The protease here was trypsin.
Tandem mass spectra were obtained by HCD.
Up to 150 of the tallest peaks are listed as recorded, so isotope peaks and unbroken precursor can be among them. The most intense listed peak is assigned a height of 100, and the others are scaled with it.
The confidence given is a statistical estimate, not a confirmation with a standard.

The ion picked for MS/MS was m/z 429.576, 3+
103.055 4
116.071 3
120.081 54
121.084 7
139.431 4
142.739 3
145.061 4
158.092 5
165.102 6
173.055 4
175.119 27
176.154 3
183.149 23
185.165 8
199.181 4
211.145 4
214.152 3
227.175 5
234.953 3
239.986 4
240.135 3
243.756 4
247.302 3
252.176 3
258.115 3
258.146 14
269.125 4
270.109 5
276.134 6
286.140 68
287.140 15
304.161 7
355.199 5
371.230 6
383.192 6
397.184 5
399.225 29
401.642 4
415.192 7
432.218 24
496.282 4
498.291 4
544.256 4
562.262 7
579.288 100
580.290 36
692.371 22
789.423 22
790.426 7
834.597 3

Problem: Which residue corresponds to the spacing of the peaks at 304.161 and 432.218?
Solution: The gap equals 128.057 and corresponds to glutamine (Q), which has a residue mass of 128.059.

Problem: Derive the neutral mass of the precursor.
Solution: 1285.706 Da, where the mass equals 3 times (m/z − 1.00728).

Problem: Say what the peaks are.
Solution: y1 = 175.119, y2 = 304.161, y3 = 432.218, y4 = 579.288, y5 = 692.371, y6 = 789.423, b2 = 173.055, b3 = 286.140, b4 = 399.225, b5 = 498.291, y1-NH3 = 158.092, y3-NH3 = 415.192, y4-NH3 = 562.262, a2 = 145.061, a3 = 258.146, a4 = 371.230, int PI-CO = 183.149, int LI-CO = 199.181, int PI = 211.145, int LI = 227.175, int FQ = 276.134, immonium F = 120.081, immonium F M+1 = 121.084, b3 M+1 = 287.140, y4 M+1 = 580.290, y6 M+1 = 790.426

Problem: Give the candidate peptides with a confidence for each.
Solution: DGLIVPIFQER
ID confidence: firm
Runners-up: none

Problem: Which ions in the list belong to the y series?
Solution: y1, y2, y3, y4, y5 and y6.

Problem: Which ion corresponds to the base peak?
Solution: m/z 579.288, ion y4, the last 4 residues (FQER), charge 1+.